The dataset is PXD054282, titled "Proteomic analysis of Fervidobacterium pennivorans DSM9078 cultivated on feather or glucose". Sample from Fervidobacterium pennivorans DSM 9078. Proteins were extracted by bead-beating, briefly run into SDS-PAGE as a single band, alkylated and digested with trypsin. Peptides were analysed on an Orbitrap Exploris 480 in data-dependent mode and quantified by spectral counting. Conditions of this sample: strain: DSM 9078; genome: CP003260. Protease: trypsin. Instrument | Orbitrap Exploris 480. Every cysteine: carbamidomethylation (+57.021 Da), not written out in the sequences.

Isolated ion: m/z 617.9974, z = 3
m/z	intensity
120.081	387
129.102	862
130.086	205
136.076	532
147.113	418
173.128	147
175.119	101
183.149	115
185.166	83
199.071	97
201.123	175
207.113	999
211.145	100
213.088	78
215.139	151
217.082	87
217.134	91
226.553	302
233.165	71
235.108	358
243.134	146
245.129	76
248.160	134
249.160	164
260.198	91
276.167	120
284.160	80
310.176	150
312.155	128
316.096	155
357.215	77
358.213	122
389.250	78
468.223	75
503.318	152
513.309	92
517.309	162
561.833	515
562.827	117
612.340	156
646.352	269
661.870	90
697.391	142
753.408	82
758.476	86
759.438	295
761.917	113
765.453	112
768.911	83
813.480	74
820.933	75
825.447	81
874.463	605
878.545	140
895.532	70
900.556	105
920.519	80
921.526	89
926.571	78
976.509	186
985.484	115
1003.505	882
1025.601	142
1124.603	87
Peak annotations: 147.11 is y1 +K | 248.16 is y2 +T | 758.48 is y7 | 895.53 is y8 +H | 1124.60 is y10 +ND | 612.34 is y11(2+) +V | 661.87 is y12(2+) +V | 697.39 is y13(2+) +A | 761.92 is y14(2+) +E | 217.08 is b2 +ES | 129.10 is y1-18 | 130.09 is y1-17 | 753.41 is y14-17(2+) | 199.07 is b2-18 | 312.16 is b3-18
Assignment: ESIEAVVNDHGLLQVTK, 0.99
Modifications: none
Intensity explained: 23%
Cleavages seen: 10 of 16
Organism: Fervidobacterium pennivorans
Measured neutral mass: 1850.970 Da